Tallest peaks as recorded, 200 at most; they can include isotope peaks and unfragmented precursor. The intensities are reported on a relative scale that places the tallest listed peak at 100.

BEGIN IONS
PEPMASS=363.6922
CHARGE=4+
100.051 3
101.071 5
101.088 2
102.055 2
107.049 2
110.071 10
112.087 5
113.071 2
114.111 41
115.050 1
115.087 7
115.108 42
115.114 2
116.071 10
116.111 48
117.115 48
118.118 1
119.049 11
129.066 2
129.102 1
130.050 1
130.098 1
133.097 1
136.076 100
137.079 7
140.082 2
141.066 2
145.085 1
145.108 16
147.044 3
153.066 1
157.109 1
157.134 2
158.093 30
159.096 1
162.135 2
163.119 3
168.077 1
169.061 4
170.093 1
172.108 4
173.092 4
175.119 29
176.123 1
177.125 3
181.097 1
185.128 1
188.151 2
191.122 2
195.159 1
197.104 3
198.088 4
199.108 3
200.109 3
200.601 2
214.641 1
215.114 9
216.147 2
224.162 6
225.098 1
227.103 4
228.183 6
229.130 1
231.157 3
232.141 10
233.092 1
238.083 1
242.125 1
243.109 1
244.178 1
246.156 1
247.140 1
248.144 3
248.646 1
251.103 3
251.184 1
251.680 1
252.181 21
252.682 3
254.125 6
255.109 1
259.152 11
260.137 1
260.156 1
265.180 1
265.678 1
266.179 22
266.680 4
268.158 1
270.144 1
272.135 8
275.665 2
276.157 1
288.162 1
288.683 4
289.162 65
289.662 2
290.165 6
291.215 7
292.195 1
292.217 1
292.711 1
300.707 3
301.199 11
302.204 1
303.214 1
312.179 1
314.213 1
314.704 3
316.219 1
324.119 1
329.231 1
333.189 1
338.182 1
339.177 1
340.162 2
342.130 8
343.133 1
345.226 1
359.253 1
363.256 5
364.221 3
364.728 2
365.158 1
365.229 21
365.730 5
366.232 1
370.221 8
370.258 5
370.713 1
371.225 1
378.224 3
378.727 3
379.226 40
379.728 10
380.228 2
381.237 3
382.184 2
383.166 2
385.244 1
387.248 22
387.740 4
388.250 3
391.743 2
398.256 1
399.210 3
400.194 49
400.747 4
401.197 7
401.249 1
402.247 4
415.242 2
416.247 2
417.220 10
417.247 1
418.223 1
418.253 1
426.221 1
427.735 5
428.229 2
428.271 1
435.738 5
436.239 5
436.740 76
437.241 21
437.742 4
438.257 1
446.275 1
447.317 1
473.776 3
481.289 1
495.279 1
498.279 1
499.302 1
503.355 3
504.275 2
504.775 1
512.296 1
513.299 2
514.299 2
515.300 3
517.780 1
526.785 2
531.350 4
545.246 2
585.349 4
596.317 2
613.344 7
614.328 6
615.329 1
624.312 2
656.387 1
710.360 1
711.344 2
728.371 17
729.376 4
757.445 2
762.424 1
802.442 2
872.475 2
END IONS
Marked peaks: Imm-Q (101.071); Imm-E (102.055); Imm-R-NH3 (112.087); reporter (114.111); int(GG) (115.050); reporter (115.108); reporter (115.114); reporter (116.111); reporter (117.115); reporter 13C (118.118); Imm-Y (136.076); Imm-Y 13C (137.079); y_3++ (145.085); tag ion (145.108); y_1-H2O (157.109); y_1-NH3 (158.093); y_1-NH3 13C (159.096); y_1 (175.119); y_1 13C (176.123); int(PE-CO) (199.108); y_4-NH3++ (200.601); y_2-NH3 (215.114); int(PE) (227.103); a_1 (231.157); y_2 (232.141); int(QGG) (243.109); b_1 (259.152); b_1 13C (260.156); b_2++ (266.179); b_2++ 13C (266.680); y_3-NH3 (272.135); y_3 (289.162); y_3 13C (290.165); b_3++ (314.704); int(PED-H2O) (324.119); int(PED) (342.130); int(PED) 13C (343.133); b_4-H2O++ (370.221); int(K(+144.10)P) (370.258); b_4-NH3++ (370.713); b_4++ (379.226); b_4++ 13C (379.728); b_4++ 13C2 (380.228); y_4-H2O (399.210); y_4-NH3 (400.194); y_4-NH3 13C (401.197); y_4 (417.220); y_4 13C (418.223); b_5-H2O++ (427.735); b_5-NH3++ (428.229); b_5++ (436.740); b_5++ 13C (437.241); b_5++ 13C2 (437.742); int(K(+144.10)PE-H2O) (481.289); int(K(+144.10)PE) (499.302); a_2 (503.355); b_2 (531.350); int(K(+144.10)PED) (614.328); int(K(+144.10)PED) 13C (615.329); b_4 (757.445); b_5 (872.475)
Proposed peptide: (+144.10)-NK(+144.10)PEDYQGGR
Match probability: 0.99
Theoretical neutral mass: 1450.7408 Da | Mass error: -0.8 ppm | Matched intensity: 67% | Cleavages seen: 9 of 9 | From protein: Protein disulfide-isomerase A6 (Pdia6, Q922R8) | Protein's organism: Mus musculus | Observed mass: 1450.740 Da

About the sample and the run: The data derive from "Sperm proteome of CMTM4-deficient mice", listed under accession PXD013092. Sample origin: Mus musculus. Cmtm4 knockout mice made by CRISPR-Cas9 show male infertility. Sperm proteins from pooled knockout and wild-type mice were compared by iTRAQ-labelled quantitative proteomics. Sample conditions: material: sperm; itraq mix: Cmtm4 knockout and wild type. Enzymatic digestion was performed using trypsin. The mass spectrometer was Q Exactive.